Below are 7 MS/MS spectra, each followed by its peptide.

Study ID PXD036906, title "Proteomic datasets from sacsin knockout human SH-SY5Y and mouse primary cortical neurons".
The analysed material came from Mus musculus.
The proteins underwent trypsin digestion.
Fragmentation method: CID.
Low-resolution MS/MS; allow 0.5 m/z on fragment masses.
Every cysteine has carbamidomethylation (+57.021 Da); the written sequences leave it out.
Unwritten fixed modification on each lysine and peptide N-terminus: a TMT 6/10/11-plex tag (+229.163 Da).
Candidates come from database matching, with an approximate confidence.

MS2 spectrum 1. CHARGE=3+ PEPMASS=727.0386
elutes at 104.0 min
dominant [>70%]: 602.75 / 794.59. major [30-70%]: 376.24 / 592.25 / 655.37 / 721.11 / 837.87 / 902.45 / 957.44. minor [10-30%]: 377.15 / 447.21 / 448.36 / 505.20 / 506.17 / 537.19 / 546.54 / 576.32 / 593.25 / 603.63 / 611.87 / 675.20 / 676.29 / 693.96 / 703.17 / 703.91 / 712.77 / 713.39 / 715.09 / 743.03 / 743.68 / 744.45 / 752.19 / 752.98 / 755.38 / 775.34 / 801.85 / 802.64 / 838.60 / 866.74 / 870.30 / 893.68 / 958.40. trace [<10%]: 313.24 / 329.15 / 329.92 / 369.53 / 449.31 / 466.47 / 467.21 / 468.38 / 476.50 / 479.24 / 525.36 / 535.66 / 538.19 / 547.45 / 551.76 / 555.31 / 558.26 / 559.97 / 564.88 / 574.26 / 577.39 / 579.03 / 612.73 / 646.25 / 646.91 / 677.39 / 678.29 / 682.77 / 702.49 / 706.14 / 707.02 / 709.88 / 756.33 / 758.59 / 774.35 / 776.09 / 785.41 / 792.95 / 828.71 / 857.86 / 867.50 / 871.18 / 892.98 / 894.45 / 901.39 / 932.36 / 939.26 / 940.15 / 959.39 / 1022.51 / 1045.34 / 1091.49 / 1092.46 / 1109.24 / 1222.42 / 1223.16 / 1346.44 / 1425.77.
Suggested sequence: VFGIECSSISDYSEK 0.99
Backbone bonds with an ion: 10 of 14 | Observed mass: 2178.094 Da
Annotation:
794.59  b12(2+)
602.75  b9-18(2+)
376.24  y1
592.25  y3
721.11  precursor-18(3+)
902.45  b14(2+)
957.44  y6
655.37  b10(2+)
837.87  b13(2+)
505.20  y2
611.87  b9(2+)
870.30  y5
703.17  y10(2+)
377.15  y1 isotope
712.77  b11(2+)
703.91  b11-18(2+)
755.38  y4
958.40  y6 isotope
693.96  y10-18(2+)
775.34  b5
593.25  y3 isotope
506.17  y2 isotope
646.25  b4 or b10-18(2+)
329.15  b1
574.26  y3-18
871.18  y5 isotope
535.66  y7(2+)
756.33  y4 isotope
479.24  y6(2+)
1022.51  b7
555.31  b8(2+)
1091.49  b8-18

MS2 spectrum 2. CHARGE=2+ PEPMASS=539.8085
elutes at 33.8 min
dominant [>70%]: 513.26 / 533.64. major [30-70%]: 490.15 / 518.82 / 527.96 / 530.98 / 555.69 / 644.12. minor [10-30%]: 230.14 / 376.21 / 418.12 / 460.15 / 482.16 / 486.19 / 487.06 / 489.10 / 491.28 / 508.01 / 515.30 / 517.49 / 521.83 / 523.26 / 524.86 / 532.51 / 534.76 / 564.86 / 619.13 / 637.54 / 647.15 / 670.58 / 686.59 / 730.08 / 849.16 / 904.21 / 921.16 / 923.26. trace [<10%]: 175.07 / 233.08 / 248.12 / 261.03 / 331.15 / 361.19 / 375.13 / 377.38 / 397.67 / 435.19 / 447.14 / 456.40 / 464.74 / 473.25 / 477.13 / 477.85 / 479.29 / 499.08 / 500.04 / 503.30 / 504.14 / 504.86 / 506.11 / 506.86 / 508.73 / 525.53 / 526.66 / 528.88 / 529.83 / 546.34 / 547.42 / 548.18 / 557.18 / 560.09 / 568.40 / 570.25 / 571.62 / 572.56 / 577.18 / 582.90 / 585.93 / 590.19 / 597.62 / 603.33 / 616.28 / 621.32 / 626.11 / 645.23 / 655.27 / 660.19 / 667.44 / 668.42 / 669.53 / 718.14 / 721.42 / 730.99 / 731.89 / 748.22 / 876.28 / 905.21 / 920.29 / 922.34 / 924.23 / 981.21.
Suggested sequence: TEALPYR 0.85
Backbone bonds with an ion: 4 of 6 | Observed mass: 1077.602 Da
Annotation:
513.26  b3-18
644.12  b4
619.13  y5
460.15  b2
904.21  b6
435.19  y3
748.22  y6
645.23  b4 isotope
175.07  y1
331.15  b1
626.11  b4-18
905.21  b6 isotope

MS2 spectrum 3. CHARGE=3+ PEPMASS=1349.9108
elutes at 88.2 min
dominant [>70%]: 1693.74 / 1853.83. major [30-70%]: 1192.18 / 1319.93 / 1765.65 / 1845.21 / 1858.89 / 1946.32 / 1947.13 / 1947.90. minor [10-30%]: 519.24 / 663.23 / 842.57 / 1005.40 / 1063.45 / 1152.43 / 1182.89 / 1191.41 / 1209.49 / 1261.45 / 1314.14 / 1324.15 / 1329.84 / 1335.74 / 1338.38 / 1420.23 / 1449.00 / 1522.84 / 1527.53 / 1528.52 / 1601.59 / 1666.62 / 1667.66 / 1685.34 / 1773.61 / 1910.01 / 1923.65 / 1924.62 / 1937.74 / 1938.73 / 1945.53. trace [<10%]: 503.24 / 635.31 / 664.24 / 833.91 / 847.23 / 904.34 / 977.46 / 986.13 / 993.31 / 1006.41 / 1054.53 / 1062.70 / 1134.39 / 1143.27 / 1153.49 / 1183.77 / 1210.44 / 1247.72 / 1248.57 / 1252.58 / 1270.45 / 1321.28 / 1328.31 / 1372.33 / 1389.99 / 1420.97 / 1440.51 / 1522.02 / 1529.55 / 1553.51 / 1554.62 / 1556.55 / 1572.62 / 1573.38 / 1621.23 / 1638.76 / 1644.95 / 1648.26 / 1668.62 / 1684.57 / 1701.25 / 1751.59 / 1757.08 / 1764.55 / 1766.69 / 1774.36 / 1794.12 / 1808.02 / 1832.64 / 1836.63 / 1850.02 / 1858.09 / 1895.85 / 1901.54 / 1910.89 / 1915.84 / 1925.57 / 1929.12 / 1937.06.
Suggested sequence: LCCPSGTFGPSCLPCPGGTERPCGGYGQCEGEGTR 0.99
Backbone bonds with an ion: 19 of 34 | Observed mass: 4046.711 Da
Annotation:
1765.65  b30(2+)
842.57  y15(2+)
1449.00  y27(2+)
1666.62  b13
1191.41  y22(2+) or b9-18
1261.45  b21(2+)
1773.61  y33(2+)
1527.53  y14
1667.66  b13 isotope
1923.65  b15
1528.52  y14 isotope
1152.43  b8
519.24  y5
1601.59  y30(2+)
1937.74  b34(2+)
1209.49  b9
663.23  b3
1420.23  y26(2+)
1924.62  b15 isotope
1005.40  b7
1858.09  b32(2+)
635.31  a3
1153.49  b8 isotope
1210.44  b9 isotope
1554.62  b12 isotope
1553.51  b12
847.23  b5
503.24  b2
986.13  y18(2+)
1270.45  y12
1522.02  y28(2+)
993.31  y9
1572.62  y29(2+)
1556.55  b27(2+)
1006.41  b7 isotope
664.24  b3 isotope
904.34  b6

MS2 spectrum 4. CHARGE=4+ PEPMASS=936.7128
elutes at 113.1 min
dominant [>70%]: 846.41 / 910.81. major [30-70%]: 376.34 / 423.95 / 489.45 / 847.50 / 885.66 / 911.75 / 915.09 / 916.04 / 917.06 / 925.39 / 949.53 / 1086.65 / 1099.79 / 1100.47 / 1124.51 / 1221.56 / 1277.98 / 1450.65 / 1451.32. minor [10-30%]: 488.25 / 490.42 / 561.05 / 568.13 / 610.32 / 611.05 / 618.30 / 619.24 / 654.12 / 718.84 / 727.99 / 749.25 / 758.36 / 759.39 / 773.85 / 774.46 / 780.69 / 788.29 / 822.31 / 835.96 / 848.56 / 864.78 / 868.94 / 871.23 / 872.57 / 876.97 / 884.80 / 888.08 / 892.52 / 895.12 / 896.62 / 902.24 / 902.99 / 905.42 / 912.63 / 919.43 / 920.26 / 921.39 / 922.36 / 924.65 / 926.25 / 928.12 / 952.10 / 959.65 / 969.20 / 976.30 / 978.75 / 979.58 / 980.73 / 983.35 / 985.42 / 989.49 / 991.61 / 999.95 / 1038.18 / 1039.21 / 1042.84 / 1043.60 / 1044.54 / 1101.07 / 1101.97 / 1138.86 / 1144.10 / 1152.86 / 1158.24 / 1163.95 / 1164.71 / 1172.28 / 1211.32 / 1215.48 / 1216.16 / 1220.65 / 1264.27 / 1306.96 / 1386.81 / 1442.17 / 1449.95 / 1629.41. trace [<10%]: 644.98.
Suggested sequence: HGFETGDFVSFSEVQGMIQLNGCQPMEIK 0.99
Backbone bonds with an ion: 10 of 28 | Observed mass: 3742.822 Da
Annotation:
846.41  y5
376.34  y1
489.45  y2
423.95  y5(2+) or b2
1099.79  b18(2+)
1449.95  b24(2+)
924.65  y14(2+)
618.30  y3
610.32  b9(2+)
561.05  b8(2+)
490.42  y2 isotope
749.25  y4
1038.18  y16(2+)

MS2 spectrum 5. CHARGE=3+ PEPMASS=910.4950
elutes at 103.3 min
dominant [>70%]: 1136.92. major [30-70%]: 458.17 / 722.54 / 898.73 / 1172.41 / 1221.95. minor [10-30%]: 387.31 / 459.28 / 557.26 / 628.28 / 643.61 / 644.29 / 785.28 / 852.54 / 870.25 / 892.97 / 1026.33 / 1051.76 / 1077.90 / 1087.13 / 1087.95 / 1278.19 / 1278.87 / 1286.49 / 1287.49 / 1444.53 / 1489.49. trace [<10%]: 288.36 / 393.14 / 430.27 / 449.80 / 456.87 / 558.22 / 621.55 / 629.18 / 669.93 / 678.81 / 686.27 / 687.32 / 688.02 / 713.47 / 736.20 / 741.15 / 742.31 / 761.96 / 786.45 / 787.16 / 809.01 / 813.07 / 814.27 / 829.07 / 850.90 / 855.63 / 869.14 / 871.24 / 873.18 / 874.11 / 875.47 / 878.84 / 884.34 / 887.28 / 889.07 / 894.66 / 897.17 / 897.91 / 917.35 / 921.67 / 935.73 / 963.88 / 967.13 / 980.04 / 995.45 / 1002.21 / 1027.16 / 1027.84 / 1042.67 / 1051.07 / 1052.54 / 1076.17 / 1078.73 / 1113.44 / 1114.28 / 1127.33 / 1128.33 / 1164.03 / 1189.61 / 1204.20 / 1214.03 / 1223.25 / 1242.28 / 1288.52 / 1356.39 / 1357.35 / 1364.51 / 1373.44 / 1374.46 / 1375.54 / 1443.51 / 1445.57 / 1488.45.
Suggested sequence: SIQQVLQSQDSPSTMELAVAVLR 0.99
Backbone bonds with an ion: 16 of 22 | Observed mass: 2728.463 Da
Annotation:
1136.92  b19(2+)
1221.95  b21(2+)
1172.41  b20(2+)
722.54  b11(2+)
458.17  y4
557.26  y5
1087.13  b18(2+)
1026.33  b7
785.28  b5
1286.49  y12
643.61  y12(2+)
1051.76  b17(2+)
628.28  y6
1287.49  y12 isotope
852.54  y16(2+)
387.31  y3
870.25  y8
459.28  y4 isotope
1278.19  b22(2+)
713.47  b11-18(2+)
687.32  y13(2+)
449.80  b6(2+)
1443.51  b11
686.27  b4
1027.16  b7 isotope
1113.44  b8
629.18  y6 isotope
809.01  y15(2+)
1189.61  y11
786.45  b5 isotope
871.24  y8 isotope
1114.28  b8 isotope
430.27  b2

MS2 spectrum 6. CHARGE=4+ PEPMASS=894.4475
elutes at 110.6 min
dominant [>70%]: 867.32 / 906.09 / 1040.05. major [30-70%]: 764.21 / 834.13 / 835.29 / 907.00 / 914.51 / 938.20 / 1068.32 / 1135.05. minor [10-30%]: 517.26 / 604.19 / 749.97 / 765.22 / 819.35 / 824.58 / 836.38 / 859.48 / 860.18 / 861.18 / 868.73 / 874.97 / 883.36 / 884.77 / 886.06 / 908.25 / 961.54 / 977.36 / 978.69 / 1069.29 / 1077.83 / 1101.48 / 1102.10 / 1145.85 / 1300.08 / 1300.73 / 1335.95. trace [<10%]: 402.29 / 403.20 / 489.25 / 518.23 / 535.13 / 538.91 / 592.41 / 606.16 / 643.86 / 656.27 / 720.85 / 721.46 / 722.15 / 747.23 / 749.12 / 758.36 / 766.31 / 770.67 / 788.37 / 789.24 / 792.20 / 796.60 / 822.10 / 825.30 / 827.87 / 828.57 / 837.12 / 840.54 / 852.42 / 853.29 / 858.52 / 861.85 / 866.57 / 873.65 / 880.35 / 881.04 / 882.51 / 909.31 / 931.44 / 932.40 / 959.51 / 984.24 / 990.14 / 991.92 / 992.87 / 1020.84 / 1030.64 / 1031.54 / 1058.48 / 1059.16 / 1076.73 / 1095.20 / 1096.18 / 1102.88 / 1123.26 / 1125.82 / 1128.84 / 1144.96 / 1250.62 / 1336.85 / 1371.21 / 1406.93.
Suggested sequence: YMSLAICELDNDRPGLGPGPLVAAACSDGAVR 0.90
Backbone bonds with an ion: 9 of 31 | Observed mass: 3573.761 Da
Annotation:
906.09  b13(2+)
1068.32  b17(2+) or b7
764.21  y7
834.13  y18(2+)
835.29  y8
977.36  y10
1300.08  b22(2+)
883.36  y19(2+)
604.19  y6
765.22  y7 isotope
517.26  y5
836.38  y8 isotope
402.29  y4
1144.96  b19(2+)
747.23  y7-17
518.23  y5 isotope

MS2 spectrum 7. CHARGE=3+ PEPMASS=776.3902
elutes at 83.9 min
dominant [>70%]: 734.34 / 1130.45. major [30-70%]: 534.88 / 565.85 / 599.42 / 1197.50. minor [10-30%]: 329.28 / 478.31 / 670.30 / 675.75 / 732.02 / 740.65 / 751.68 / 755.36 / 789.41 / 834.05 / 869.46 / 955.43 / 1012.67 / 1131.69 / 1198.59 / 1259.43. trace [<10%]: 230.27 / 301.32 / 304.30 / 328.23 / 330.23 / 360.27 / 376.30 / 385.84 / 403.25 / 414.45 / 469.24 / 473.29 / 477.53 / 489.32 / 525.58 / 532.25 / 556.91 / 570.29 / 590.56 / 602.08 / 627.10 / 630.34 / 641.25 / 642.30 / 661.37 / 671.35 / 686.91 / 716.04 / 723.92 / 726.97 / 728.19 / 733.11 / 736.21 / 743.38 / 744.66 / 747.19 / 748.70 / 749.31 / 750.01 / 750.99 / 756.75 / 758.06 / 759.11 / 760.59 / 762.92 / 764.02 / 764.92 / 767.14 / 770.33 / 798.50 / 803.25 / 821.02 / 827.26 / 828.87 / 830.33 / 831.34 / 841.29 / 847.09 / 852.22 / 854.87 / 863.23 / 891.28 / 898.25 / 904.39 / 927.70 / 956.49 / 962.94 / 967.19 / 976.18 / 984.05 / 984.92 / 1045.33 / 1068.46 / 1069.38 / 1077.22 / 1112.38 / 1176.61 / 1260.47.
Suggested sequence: VPGSAEGQLEPETAAEEVER 0.99
Backbone bonds with an ion: 13 of 19 | Observed mass: 2326.149 Da
Annotation:
1130.45  y10
565.85  y10(2+)
599.42  b10(2+)
534.88  b9(2+)
1197.50  b10
789.41  b14-18(2+)
1012.67  b18(2+)
955.43  b8
1259.43  y11
1198.59  b10 isotope
478.31  b8(2+)
834.05  b15(2+)
1068.46  b9
630.34  y11(2+)
661.37  y5
532.25  y4
770.33  b6
686.91  y12(2+)
762.92  b13(2+)
641.25  b5
803.25  y7
904.39  y8
403.25  y3
1260.47  y11 isotope
962.94  b17(2+)
827.26  b7
956.49  b8 isotope
1112.38  y10-18
570.29  b4
1069.38  b9 isotope
642.30  b5 isotope